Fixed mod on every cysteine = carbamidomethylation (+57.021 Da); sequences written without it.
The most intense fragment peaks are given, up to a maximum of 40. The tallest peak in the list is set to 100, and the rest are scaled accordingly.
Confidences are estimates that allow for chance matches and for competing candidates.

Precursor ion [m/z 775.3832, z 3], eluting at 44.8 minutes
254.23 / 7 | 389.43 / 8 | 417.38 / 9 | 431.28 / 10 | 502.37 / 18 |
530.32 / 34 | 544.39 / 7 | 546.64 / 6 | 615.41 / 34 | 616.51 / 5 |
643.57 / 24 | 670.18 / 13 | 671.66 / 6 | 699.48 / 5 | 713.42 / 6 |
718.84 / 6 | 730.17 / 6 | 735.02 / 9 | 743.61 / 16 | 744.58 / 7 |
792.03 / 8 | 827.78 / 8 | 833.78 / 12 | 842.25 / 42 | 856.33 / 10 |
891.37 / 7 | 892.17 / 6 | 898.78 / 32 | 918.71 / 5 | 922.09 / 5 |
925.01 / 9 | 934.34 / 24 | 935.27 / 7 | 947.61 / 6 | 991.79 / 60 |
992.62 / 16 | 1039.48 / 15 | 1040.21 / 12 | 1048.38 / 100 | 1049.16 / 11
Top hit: TQIDALCANHSQELQALQQR
Conf.: almost certain
Chemical formula: C95H158N32O34S; Precursor error: -2.6 ppm; Matched intensity: 59%; Cleavages seen: 10 of 19; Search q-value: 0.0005
Annotated peaks:
y3 431.28
y4 544.39
y5 615.41
y6 743.61
y14^2+ 842.25
y15^2+ 898.78
y16^2+ 934.34
y17^2+ 991.79
y18^2+ 1048.38
b13^2+ 735.02
b17^2+ 947.61
y16-H2O^2+ 925.01
b8-NH3 or y7 856.33
y5 13C 616.51
y6 13C 744.58

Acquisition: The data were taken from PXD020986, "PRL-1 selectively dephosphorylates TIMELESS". Species of origin: Drosophila melanogaster. Enzyme: trypsin. The peptide ions were fragmented by CID; the mass spectrometer was LTQ Orbitrap Elite. Low-resolution MS/MS; allow 0.5 m/z on fragment masses.